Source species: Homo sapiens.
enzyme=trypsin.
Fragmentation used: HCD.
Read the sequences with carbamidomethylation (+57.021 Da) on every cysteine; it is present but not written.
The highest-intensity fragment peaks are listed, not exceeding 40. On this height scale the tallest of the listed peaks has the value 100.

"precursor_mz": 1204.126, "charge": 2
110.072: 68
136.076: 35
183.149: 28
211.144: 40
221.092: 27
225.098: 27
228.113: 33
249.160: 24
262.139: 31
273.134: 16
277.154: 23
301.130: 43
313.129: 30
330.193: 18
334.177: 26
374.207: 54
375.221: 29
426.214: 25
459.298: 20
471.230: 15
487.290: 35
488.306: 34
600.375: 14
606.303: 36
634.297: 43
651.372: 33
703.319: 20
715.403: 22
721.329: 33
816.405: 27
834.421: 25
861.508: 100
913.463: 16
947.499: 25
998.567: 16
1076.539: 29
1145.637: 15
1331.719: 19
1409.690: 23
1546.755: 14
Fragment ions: {"y7": 861.51, "imm H": 110.07, "internal PLY": 374.21, "b5": 634.30, "internal YH": 301.13, "internal PL": 211.14, "a5": 606.30, "imm Y": 136.08, "internal PLYL": 487.29, "y4": 488.31, "y5": 651.37, "b6": 721.33, "y2": 262.14, "b9": 1076.54, "y3": 375.22, "internal PL-CO": 183.15, "b7-H2O": 816.41, "internal HS": 225.10, "b2": 221.09, "b3": 334.18, "b8": 947.50, "b7": 834.42, "internal LY-CO": 249.16, "internal LY": 277.15, "b11": 1409.69, "internal PLYLLD": 715.40, "b6-H2O": 703.32, "y10": 1331.72, "internal YH-CO": 273.13, "y8": 998.57, "y9": 1145.64, "b12": 1546.76, "internal PLYLL": 600.38}
Best candidate: YGLYHSLLEWFHPLYLLDK (high)
Monoisotopic mass: 2406.2412 Da
Explained intensity: 87%
Backbone bonds with an ion: 14 of 18